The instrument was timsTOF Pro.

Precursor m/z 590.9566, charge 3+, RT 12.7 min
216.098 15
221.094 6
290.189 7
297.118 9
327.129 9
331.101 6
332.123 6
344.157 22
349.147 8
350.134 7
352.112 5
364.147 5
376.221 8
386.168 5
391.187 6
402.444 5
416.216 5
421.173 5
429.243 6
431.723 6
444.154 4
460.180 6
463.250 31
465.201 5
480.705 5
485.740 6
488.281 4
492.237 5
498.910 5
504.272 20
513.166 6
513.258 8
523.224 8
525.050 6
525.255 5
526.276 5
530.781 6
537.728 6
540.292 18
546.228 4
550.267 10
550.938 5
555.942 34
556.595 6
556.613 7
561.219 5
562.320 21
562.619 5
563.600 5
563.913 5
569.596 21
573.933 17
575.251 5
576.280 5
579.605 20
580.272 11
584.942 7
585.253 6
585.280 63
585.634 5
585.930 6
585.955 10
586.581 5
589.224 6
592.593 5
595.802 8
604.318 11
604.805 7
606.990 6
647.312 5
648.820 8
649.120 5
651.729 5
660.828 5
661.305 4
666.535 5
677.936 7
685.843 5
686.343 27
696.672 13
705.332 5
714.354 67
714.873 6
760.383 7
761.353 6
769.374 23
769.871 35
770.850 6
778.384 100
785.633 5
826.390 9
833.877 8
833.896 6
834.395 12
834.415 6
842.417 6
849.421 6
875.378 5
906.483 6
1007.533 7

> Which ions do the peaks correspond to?
376.22 y4, 463.25 y5 +S, 562.32 y6 +V, 906.48 y9 +KDT, 1007.53 y10 +T, 504.27 y10^2+, 604.32 y12^2+ +EA, 685.84 y13^2+ +Y, 714.35 y14^2+ +G, 842.42 y16^2+ +QQ, 216.10 b2 +SQ, 344.16 b3 +Q, 760.38 y8-H2O, 530.78 y11-H2O^2+, 595.80 y12-NH3^2+, 769.37 y15-H2O^2+, 769.87 y15-NH3^2+, 833.90 y16-NH3^2+, 327.13 b3-NH3, 546.23 b5-H2O, 585.28 prec-NH3^3+, 221.09 internal GY, 332.12 internal GYE-H2O, 350.13 internal GYE, 416.22 internal ATKD, 421.17 internal GYEA, 465.20 internal YEAT, 834.40 y16-NH3^2+ isotope

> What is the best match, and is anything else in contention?
SQQGYEATKDTVSSAAK - 0.99

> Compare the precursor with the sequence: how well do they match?
Theory gives m/z 590.9550; the error is then +2.7 ppm.